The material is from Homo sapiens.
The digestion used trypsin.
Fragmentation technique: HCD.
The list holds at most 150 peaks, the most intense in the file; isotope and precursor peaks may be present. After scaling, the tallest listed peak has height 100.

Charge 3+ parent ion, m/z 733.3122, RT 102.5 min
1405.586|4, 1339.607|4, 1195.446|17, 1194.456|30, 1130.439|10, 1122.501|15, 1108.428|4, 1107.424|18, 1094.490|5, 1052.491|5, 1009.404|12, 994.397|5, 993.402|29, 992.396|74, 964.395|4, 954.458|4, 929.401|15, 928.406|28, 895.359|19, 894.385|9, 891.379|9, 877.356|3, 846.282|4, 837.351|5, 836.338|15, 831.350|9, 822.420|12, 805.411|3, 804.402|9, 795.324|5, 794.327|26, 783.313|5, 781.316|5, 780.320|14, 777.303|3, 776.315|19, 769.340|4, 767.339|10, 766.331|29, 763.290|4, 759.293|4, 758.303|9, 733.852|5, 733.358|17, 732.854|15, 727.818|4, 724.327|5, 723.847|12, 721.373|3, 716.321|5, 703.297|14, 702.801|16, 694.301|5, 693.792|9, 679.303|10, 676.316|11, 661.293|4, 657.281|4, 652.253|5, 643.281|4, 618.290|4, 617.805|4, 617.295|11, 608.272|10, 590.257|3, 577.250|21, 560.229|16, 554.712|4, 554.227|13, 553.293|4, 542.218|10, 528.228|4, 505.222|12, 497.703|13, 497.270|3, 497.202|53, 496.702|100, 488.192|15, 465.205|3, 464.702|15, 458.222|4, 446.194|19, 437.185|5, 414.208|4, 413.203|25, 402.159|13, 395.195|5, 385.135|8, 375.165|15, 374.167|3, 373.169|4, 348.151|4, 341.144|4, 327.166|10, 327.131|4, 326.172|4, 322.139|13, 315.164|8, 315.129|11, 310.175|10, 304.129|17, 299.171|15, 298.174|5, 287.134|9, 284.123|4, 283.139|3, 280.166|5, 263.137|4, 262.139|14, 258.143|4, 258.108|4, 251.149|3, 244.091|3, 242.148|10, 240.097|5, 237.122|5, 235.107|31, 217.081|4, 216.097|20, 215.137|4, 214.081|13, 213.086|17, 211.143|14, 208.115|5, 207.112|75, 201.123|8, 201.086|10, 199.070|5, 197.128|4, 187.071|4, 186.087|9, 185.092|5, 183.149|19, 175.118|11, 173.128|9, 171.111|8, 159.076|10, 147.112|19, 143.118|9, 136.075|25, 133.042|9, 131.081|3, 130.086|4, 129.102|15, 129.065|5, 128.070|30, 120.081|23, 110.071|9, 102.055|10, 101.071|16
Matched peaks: {"147.112": "y1 +K", "262.139": "y2 +D", "505.222": "y4 +NE", "652.253": "y5 +M(ox)", "780.320": "y6 +Q", "992.396": "y8 +PD", "496.702": "y8^2", "1107.424": "y9 +D", "1194.456": "y10 +S", "702.801": "y12^2 +PL", "235.107": "b2 +SF", "322.139": "b3 +S", "608.272": "b6 +ASQ", "679.303": "b7 +A", "794.327": "b8 +D", "891.379": "b9 +P", "129.102": "y1-H2O", "130.086": "y1-NH3", "373.169": "y3-H2O", "488.192": "y4-NH3", "716.321": "y6-CH4SO", "763.290": "y6-NH3", "831.350": "y7-CH4SO", "464.702": "y8-CH4SO^2", "693.792": "y12-H2O^2", "304.129": "b3-H2O", "375.165": "b4-H2O", "590.257": "b6-H2O", "661.293": "b7-H2O", "776.315": "b8-H2O", "777.303": "b8-NH3", "207.112": "a2", "766.331": "a8", "131.081": "int SA-CO", "159.076": "int SA", "173.128": "int LS-CO", "183.149": "int PL-CO", "185.092": "int DP-CO", "187.071": "int AD", "201.123": "int LS", "211.143": "int PL", "213.086": "int DP", "216.097": "int SQ", "244.091": "int DQ", "280.166": "int PLS-H2O", "284.123": "int ADP", "287.134": "int ASQ", "298.174": "int PLS", "315.129": "int QAD", "326.172": "int DPL", "341.144": "int PDQ", "374.167": "int SASQ", "402.159": "int SQAD", "413.203": "int DPLS", "101.071": "Q immonium", "102.055": "E immonium", "120.081": "F immonium", "208.115": "a2 13C", "414.208": "int DPLS 13C", "465.205": "y8-CH4SO^2 13C", "497.202": "y8^2 13C", "497.703": "y8^2 13C2", "703.297": "y12^2 13C", "767.339": "a8 13C", "781.316": "y6 13C", "795.324": "b8 13C", "993.402": "y8 13C", "994.397": "y8 13C2", "1108.428": "y9 13C"}
Top candidate: SFSASQADPLSDPDQM(ox)NEDK (prob. 0.99)
PTMs: oxidation on M16
Molecular formula: C89H136N24O39S
Taxon: Homo sapiens
Measured neutral mass: 2196.915 Da
Stretches of unproven order: S1-F2, A4-Q6, P13-D14, N17-E18